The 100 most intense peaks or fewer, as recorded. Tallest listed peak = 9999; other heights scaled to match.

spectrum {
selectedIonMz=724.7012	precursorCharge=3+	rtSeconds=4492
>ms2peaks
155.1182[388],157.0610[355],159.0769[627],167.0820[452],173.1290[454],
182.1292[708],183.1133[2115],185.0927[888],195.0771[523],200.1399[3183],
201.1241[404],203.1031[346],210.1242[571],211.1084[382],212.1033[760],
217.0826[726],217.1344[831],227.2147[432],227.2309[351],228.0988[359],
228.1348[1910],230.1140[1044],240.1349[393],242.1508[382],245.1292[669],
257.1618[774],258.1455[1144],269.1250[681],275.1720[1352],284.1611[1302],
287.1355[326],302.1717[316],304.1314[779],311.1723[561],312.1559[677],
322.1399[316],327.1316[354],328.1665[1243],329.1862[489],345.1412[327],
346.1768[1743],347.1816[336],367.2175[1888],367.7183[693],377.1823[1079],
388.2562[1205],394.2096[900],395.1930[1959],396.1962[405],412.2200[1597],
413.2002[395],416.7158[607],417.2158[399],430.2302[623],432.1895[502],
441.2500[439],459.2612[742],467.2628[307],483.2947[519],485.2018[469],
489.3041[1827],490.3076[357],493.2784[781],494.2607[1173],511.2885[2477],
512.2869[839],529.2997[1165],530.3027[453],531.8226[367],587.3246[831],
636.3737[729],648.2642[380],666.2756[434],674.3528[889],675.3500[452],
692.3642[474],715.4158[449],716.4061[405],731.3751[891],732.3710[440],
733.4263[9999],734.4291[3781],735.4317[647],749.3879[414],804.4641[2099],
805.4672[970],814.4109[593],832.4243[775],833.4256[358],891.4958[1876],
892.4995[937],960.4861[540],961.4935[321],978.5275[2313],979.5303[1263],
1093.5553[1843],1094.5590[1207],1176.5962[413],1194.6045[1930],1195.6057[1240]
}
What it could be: {"QVTTVYGTQTDSSAPFTLQK": 0.99}
Modified residues: none
Formula: C95H150N24O34
Mass error: +3.3 ppm
Matched intensity: 84%
Fragment matches:
m/z 733.4263: y(6)
m/z 734.4291: y(6) iso1
m/z 200.1399: a(2)
m/z 511.2885: b(5)-H2O
m/z 978.5275: y(9)
m/z 183.1133: internal VT-H2O
m/z 804.4641: y(7)
m/z 1194.6045: y(11)
m/z 228.1348: b(2)
m/z 367.2175: y(6)^2
m/z 891.4958: y(8)
m/z 1093.5553: y(10)
m/z 489.3041: y(4)
m/z 346.1768: internal PFT
m/z 412.2200: b(4)-H2O
m/z 275.1720: y(2)
m/z 284.1611: internal VTT-H2O
m/z 979.5303: y(9) iso1
m/z 328.1665: internal PFT-H2O
m/z 1195.6057: y(11) iso1
m/z 1094.5590: y(10) iso1
m/z 388.2562: y(3)
m/z 529.2997: b(5)
m/z 258.1455: y(2)-NH3
m/z 230.1140: internal TQ
m/z 805.4672: y(7) iso1
m/z 892.4995: y(8) iso1
m/z 731.3751: b(7)-H2O
m/z 674.3528: b(6)-H2O
m/z 185.0927: internal TT-H2O
m/z 512.2869: b(5)-H2O iso1
m/z 217.1344: internal PF-CO
m/z 587.3246: internal PFTLQ
m/z 304.1314: internal YGT-H2O
m/z 832.4243: b(8)-H2O
m/z 257.1618: y(2)-H2O
m/z 212.1033: internal TQ-H2O
m/z 459.2612: internal PFTL
m/z 636.3737: y(5)
m/z 217.0826: internal TD
m/z 367.7183: y(6)^2 iso1
m/z 269.1250: internal GTQ-H2O
m/z 312.1559: b(3)-NH3
m/z 245.1292: internal PF
m/z 735.4317: y(6) iso2
m/z 159.0769: internal GT
m/z 430.2302: b(4)
m/z 210.1242: b(2)-H2O
m/z 311.1723: b(3)-H2O
m/z 960.4861: b(9)-H2O
m/z 329.1862: b(3)
m/z 692.3642: b(6)
m/z 173.1290: internal VT-CO
m/z 530.3027: b(5) iso1
m/z 675.3500: b(6)-H2O iso1
m/z 715.4158: y(6)-H2O
m/z 749.3879: b(7)
m/z 1176.5962: y(11)-H2O
m/z 716.4061: y(6)-NH3
m/z 201.1241: internal VT
m/z 417.2158: internal APFT
m/z 413.2002: b(4)-NH3
m/z 211.1084: b(2)-NH3
m/z 242.1508: internal LQ
m/z 833.4256: b(8)-H2O iso1
m/z 490.3076: y(4) iso1
m/z 327.1316: internal QTD-H2O
m/z 203.1031: internal TT
m/z 347.1816: internal PFT iso1
m/z 345.1412: internal QTD
m/z 287.1355: internal GTQ
m/z 961.4935: b(9)-H2O iso1
m/z 302.1717: internal VTT
m/z 322.1399: internal YGT

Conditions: Sample organism: Danio rerio. The digest was prepared with trypsin. The spectra were recorded with HCD fragmentation.